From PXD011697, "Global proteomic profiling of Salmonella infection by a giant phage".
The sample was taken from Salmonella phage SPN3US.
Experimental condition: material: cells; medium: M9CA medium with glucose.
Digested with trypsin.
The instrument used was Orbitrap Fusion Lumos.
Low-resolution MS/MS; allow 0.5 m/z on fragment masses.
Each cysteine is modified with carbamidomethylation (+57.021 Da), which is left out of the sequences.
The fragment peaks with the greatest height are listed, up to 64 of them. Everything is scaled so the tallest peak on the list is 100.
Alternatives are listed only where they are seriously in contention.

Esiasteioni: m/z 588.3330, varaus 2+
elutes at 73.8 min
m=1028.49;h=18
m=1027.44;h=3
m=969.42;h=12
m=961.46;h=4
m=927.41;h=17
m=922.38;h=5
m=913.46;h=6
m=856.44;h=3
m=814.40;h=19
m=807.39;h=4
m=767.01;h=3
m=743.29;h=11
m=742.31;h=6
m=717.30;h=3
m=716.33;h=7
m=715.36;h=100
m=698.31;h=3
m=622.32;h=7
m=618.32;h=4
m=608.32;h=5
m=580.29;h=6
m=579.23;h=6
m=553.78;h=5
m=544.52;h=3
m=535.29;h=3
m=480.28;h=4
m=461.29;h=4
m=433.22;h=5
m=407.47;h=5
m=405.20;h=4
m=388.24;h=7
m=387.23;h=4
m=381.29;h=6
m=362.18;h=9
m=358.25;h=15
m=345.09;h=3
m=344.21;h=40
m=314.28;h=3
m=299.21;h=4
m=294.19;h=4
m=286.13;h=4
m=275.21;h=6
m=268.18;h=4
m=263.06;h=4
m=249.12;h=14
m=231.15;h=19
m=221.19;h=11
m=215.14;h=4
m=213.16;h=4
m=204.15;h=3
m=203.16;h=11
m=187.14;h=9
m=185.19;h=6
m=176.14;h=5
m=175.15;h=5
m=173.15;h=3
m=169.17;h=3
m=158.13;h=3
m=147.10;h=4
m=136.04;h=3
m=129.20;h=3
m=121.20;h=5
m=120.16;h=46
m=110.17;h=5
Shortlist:
#1 FTIVPGWSIR	0.99
PTMs: none | Theoretical neutral mass: 1174.6499 Da | Intensity explained: 52% | Source protein: Putative virion structural protein 21 (SPN3US_0203, G5DEU6) | Protein positions: 281-290 | Protein's organism: Salmonella phage | Observed mass: 1174.651 Da
Peaks accounted for:
- 715.36: y6
- 344.21: b3-H2O
- 814.40: y7
- 231.15: b2-H2O
- 1028.49: y9
- 927.41: y8
- 358.25: y6 2+ or y3-NH3
- 249.12: b2
- 221.19: a2
- 362.18: b3
- 716.33: y6 13C
- 433.22: a4
- 175.15: y1
- 618.32: y5
- 461.29: b4
- 158.13: y1-NH3
- 698.31: y6-NH3